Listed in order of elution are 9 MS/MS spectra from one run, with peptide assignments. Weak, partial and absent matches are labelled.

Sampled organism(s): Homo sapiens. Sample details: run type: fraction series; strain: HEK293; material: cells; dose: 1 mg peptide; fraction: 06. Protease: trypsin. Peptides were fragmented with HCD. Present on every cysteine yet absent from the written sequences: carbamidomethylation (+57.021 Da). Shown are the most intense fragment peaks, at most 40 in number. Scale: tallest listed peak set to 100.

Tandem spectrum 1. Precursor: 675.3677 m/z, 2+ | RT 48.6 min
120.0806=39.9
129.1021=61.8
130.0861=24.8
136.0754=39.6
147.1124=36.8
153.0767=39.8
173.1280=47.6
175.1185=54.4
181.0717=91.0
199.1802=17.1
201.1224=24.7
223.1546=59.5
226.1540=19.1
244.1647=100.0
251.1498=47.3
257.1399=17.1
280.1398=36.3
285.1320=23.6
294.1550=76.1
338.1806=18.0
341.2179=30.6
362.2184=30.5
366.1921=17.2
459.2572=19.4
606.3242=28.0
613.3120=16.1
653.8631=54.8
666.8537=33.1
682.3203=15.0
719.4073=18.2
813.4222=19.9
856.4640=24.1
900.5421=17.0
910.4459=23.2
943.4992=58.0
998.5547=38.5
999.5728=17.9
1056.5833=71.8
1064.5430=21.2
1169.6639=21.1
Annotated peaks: [(147.1124, "y1"), (244.1647, "y2"), (459.2572, "y4"), (606.3242, "y5"), (719.4073, "y6"), (856.4640, "y7"), (943.4992, "y8"), (1056.5833, "y9"), (1169.6639, "y10"), (181.0717, "b1"), (294.1550, "b2"), (129.1021, "y1-H2O"), (130.0861, "y1-NH3"), (226.1540, "y2-H2O"), (153.0767, "a1"), (666.8537, "parent-NH3^2+"), (173.1280, "internal IS-CO"), (201.1224, "internal IS"), (223.1546, "internal HL-CO"), (251.1498, "internal HL"), (338.1806, "internal ISH"), (120.0806, "Imm-F")]
Rank 1: (carb)-HIISHLFSQPK [99%]
Mods: carbamylation on the N-terminus
Calculated mass: 1348.7252 Da
Intensity explained: 66%
Measured neutral mass: 1348.721 Da

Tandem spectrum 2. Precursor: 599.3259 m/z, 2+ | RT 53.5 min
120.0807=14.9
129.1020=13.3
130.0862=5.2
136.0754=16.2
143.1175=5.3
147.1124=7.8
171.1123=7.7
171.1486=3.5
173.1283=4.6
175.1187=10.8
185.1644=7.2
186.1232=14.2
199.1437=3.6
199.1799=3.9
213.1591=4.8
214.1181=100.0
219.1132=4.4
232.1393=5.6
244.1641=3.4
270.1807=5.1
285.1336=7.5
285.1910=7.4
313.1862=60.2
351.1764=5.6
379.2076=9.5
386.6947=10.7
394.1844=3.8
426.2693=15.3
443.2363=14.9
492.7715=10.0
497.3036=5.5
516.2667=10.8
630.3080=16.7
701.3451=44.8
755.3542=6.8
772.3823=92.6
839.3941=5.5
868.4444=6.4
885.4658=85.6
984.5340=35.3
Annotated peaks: [(175.1187, "y1"), (232.1393, "y2"), (379.2076, "y3"), (516.2667, "y4"), (630.3080, "y5"), (701.3451, "y6"), (351.1764, "y6^2+"), (772.3823, "y7"), (386.6947, "y7^2+"), (885.4658, "y8"), (443.2363, "y8^2+"), (984.5340, "y9"), (492.7715, "y9^2+"), (214.1181, "b2"), (313.1862, "b3"), (426.2693, "b4"), (497.3036, "b5"), (755.3542, "y7-NH3"), (868.4444, "y8-NH3"), (186.1232, "a2"), (285.1910, "a3"), (171.1486, "internal VV-CO"), (185.1644, "internal VL-CO"), (199.1437, "internal VV"), (213.1591, "internal VL"), (285.1336, "internal HF"), (394.1844, "internal AANH"), (120.0807, "Imm-F")]
Rank 1: (carb)-AVVLAANHFGR [99%]
Mods: carbamylation on the N-terminus
Calculated mass: 1196.6414 Da
Intensity explained: 88%
Measured neutral mass: 1196.637 Da

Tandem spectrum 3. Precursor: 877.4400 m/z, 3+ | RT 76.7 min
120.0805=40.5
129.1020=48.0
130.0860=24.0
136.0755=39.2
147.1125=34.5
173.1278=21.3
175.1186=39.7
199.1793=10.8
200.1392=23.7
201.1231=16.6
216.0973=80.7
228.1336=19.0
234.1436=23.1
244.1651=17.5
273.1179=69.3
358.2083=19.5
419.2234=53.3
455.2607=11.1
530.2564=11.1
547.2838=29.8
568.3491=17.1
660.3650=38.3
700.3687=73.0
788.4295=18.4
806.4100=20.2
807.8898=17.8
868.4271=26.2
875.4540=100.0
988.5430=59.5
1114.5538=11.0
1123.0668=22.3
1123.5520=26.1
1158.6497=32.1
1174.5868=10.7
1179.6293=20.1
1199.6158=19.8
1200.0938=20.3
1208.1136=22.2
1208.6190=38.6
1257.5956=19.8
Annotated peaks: [(147.1125, "y1"), (234.1436, "y2"), (419.2234, "y4"), (547.2838, "y5"), (660.3650, "y6"), (788.4295, "y7"), (875.4540, "y8"), (988.5430, "y9"), (1158.6497, "y11"), (1123.0668, "y20^2+"), (1208.1136, "y22^2+"), (216.0973, "b2"), (273.1179, "b3"), (1257.5956, "b11"), (129.1020, "y1-H2O"), (130.0860, "y1-NH3"), (530.2564, "y5-NH3"), (868.4271, "y16-H2O^2+"), (1114.5538, "y20-NH3^2+"), (1199.6158, "y22-NH3^2+"), (173.1278, "internal LS-CO"), (201.1231, "internal LS"), (136.0755, "Imm-Y"), (1208.6190, "y22^2+ 13C")]
Rank 1: SQGLSQLYHNQ(deam)SQGLLSQLQGQSK [35%]; SQGLSQLYHN(deam)QSQGLLSQLQGQSK [30%]; SQGLSQ(deam)LYHNQSQGLLSQLQGQSK [25%]; SQGLSQLYHNQSQ(deam)GLLSQLQGQSK [5%]
Measured neutral mass: 2629.298 Da

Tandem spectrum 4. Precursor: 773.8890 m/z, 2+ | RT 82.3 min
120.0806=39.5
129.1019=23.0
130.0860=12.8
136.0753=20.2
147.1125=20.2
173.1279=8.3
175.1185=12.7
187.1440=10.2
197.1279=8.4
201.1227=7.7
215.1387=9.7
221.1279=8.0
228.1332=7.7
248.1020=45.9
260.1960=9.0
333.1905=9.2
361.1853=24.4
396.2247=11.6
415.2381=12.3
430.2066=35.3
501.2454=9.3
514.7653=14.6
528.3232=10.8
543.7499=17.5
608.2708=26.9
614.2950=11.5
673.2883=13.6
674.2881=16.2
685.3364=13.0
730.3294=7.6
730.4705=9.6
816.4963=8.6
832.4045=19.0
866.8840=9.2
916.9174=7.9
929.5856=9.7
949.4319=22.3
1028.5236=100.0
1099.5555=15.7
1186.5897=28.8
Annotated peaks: [(175.1185, "y1"), (614.2950, "y6"), (685.3364, "y7"), (832.4045, "y8"), (1028.5236, "y10"), (514.7653, "y10^2+"), (1099.5555, "y11"), (1186.5897, "y12"), (248.1020, "b2"), (361.1853, "b3"), (430.2066, "b4-H2O"), (501.2454, "b5-H2O"), (333.1905, "a3"), (173.1279, "internal LS-CO"), (197.1279, "internal PV"), (201.1227, "internal LS"), (120.0806, "Imm-F")]
Rank 1: (carb)-GFLSAPVFAGTHSGR [99%]
Mods: carbamylation on the N-terminus
Calculated mass: 1545.7688 Da
Intensity explained: 57%
Measured neutral mass: 1545.763 Da

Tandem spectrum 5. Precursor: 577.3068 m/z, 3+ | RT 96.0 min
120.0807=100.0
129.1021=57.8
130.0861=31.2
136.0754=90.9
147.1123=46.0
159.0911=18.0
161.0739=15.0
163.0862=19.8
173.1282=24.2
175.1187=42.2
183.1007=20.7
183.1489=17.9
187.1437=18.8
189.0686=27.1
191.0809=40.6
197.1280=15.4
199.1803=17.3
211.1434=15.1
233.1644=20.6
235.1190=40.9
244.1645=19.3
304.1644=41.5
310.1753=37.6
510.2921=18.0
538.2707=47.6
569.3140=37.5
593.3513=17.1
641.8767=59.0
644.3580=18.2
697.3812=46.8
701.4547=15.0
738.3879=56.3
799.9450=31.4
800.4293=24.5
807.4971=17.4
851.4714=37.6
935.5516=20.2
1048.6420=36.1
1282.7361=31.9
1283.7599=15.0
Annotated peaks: [(147.1123, "y1"), (310.1753, "y2"), (510.2921, "y4"), (807.4971, "y7"), (935.5516, "y8"), (1048.6420, "y9"), (593.3513, "y10^2+"), (1282.7361, "y11"), (641.8767, "y11^2+"), (799.9450, "y14^2+"), (189.0686, "b2"), (129.1021, "y1-H2O"), (130.0861, "y1-NH3"), (161.0739, "a2"), (136.0754, "Imm-Y")]
Rank 1: MGMQPHLQALLSLYK [99%]
Mods: none
Calculated mass: 1728.9055 Da
Intensity explained: 41%
Measured neutral mass: 1728.899 Da

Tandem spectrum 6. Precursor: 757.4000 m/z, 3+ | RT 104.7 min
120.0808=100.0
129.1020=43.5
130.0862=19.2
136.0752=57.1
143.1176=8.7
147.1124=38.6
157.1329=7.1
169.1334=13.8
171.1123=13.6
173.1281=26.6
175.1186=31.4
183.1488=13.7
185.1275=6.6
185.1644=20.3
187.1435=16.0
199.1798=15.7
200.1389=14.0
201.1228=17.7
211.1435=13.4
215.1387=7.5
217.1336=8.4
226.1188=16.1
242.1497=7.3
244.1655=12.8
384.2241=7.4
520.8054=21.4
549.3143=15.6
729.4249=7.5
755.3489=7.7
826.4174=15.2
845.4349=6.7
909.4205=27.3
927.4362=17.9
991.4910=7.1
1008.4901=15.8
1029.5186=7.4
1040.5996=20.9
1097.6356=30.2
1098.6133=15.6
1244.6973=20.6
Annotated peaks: [(147.1124, "y1"), (729.4249, "y6"), (1040.5996, "y9"), (520.8054, "y9^2+"), (1097.6356, "y10"), (549.3143, "y10^2+"), (1244.6973, "y11"), (755.3489, "b6"), (927.4362, "b8"), (129.1020, "y1-H2O"), (130.0862, "y1-NH3"), (909.4205, "b8-H2O"), (1008.4901, "b9-H2O"), (157.1329, "internal LA-CO"), (173.1281, "internal SL-CO"), (185.1275, "internal LA"), (187.1435, "internal TL-CO"), (201.1228, "internal SL"), (215.1387, "internal TL"), (120.0808, "Imm-F")]
Rank 1: (carb)-M(ox)SLHNLATVFGPTLLRPSEK [90%]
Mods: carbamylation on the N-terminus and oxidation on M1
Calculated mass: 2269.1889 Da
Intensity explained: 60%
Measured neutral mass: 2269.178 Da

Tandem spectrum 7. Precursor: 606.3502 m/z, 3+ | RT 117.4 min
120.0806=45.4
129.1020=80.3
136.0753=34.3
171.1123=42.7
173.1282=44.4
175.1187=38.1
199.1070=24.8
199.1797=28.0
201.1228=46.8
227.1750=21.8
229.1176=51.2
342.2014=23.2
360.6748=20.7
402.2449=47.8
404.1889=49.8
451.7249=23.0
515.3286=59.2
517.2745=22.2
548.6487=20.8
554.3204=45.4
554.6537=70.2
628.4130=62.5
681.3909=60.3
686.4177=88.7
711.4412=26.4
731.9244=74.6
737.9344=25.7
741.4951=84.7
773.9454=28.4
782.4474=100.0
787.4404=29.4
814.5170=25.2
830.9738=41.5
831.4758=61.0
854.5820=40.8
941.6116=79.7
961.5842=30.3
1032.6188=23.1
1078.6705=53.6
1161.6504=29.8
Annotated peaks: [(175.1187, "y1"), (402.2449, "y3"), (515.3286, "y4"), (628.4130, "y5"), (741.4951, "y6"), (854.5820, "y7"), (941.6116, "y8"), (1078.6705, "y9"), (731.9244, "y13^2+"), (782.4474, "y14^2+"), (830.9738, "y15^2+"), (554.3204, "y15^3+"), (129.1020, "a1"), (171.1123, "internal PT-CO"), (173.1282, "internal SI-CO"), (199.1070, "internal PT"), (199.1797, "internal IL-CO"), (201.1228, "internal SI"), (227.1750, "internal IL"), (554.6537, "y15^3+ 13C"), (831.4758, "y15^2+ 13C")]
Rank 1: (carb)-LPTGAQQHSILLLLNR [99%]
Mods: carbamylation on the N-terminus
Calculated mass: 1816.0319 Da
Intensity explained: 64%
Measured neutral mass: 1816.029 Da

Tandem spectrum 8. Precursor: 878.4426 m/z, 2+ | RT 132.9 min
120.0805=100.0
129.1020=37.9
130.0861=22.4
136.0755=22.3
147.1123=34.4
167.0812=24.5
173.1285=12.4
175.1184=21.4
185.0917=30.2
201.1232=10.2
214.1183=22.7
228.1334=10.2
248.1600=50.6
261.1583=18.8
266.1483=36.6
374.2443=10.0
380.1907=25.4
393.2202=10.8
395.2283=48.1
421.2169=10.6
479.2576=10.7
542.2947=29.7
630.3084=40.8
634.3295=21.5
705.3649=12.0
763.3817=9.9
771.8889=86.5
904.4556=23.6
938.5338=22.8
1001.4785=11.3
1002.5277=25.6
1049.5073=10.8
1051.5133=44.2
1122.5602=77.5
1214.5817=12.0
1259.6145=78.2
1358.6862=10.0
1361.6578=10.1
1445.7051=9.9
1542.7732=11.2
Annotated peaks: [(147.1123, "y1"), (248.1600, "y2"), (395.2283, "y3"), (542.2947, "y4"), (904.4556, "y7"), (1051.5133, "y8"), (1122.5602, "y9"), (1259.6145, "y10"), (630.3084, "y10^2+"), (1358.6862, "y11"), (1445.7051, "y12"), (1542.7732, "y13"), (771.8889, "y13^2+"), (214.1183, "b2"), (634.3295, "b6"), (705.3649, "b7"), (1214.5817, "b11"), (1361.6578, "b12"), (129.1020, "y1-H2O"), (130.0861, "y1-NH3"), (763.3817, "y13-NH3^2+"), (380.1907, "b4-H2O"), (479.2576, "b5-H2O"), (1049.5073, "b10-H2O"), (167.0812, "internal PS-H2O"), (185.0917, "internal PS"), (421.2169, "internal PSVH"), (120.0805, "Imm-F")]
Rank 1: (carb)-GLPSVHAFNTFFFTK [99%]
Mods: carbamylation on the N-terminus
Calculated mass: 1754.8780 Da
Intensity explained: 81%
Measured neutral mass: 1754.871 Da

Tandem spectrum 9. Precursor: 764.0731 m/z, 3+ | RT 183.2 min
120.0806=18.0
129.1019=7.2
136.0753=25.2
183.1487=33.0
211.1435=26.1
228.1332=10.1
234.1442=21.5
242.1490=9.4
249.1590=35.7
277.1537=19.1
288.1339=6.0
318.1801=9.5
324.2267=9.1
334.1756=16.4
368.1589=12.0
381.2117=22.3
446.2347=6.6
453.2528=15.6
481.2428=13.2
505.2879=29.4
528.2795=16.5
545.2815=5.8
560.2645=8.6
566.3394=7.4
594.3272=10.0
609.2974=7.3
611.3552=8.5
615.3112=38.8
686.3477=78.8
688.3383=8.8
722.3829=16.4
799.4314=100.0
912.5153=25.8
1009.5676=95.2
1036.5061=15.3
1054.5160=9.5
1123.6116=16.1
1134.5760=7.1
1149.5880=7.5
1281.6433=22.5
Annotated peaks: [(234.1442, "y2"), (381.2117, "y3"), (528.2795, "y4"), (615.3112, "y5"), (686.3477, "y6"), (799.4314, "y7"), (912.5153, "y8"), (1009.5676, "y9"), (505.2879, "y9^2+"), (1123.6116, "y10"), (277.1537, "b2"), (334.1756, "b3"), (481.2428, "b4"), (594.3272, "b5"), (722.3829, "b6"), (1054.5160, "b10"), (1281.6433, "b12"), (129.1019, "y1-H2O"), (1036.5061, "b10-H2O"), (1149.5880, "b11-H2O"), (249.1590, "a2"), (183.1487, "internal PL-CO"), (211.1435, "internal PL"), (228.1332, "internal LN"), (242.1490, "internal LQ"), (318.1801, "internal GFL"), (324.2267, "internal PLL"), (368.1589, "internal YGF"), (446.2347, "internal GFLQ"), (120.0806, "Imm-F"), (136.0753, "Imm-Y")]
Rank 1: LYGFLQSTGSLNPLLASFFSK [99%]
Mods: none
Calculated mass: 2289.2045 Da
Intensity explained: 91%
Measured neutral mass: 2289.197 Da